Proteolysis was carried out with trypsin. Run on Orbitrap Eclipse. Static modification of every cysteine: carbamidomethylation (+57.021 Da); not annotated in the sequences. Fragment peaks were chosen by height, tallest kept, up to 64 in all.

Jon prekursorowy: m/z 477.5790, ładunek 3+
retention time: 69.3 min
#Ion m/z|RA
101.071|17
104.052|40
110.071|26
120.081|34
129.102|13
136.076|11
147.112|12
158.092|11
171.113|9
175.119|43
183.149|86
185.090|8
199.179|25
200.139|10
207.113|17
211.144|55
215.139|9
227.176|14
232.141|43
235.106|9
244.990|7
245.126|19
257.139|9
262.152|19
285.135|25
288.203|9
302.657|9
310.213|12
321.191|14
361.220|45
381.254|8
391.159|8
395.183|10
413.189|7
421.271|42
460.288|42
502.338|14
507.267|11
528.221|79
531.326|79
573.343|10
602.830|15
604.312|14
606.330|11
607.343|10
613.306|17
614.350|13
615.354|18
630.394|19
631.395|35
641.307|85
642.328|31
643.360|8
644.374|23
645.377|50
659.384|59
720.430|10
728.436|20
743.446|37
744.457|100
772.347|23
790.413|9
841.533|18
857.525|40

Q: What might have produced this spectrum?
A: HFQDLMQAVVSR - 99%

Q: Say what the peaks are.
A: 101.071 Q immonium, 104.052 M immonium, 110.071 H immonium, 120.081 F immonium, 158.092 y1-NH3+, 171.113 int. AV, 175.119 y1+, 245.126 y2-NH3+, 257.139 a2+, 262.152 y2+, 285.135 b2+, 321.191 y6-H2O++, 361.220 y3+, 391.159 int. FQD, 395.183 b3-H2O+, 413.189 b3+, 460.288 y4+, 528.221 b4+, 531.326 y5+, 613.306 a5+, 641.307 b5+, 659.384 y6+, 772.347 b6+

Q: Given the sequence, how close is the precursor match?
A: theoretical_mz=477.5785; error=+1.1 ppm.

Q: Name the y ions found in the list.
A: y1, y2, y3, y4, y5 and y6.

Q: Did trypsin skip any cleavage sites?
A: No missed sites.

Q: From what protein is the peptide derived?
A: Rhoptry neck protein RON6 (RON6, S8GK12), residues 1990 to 2001.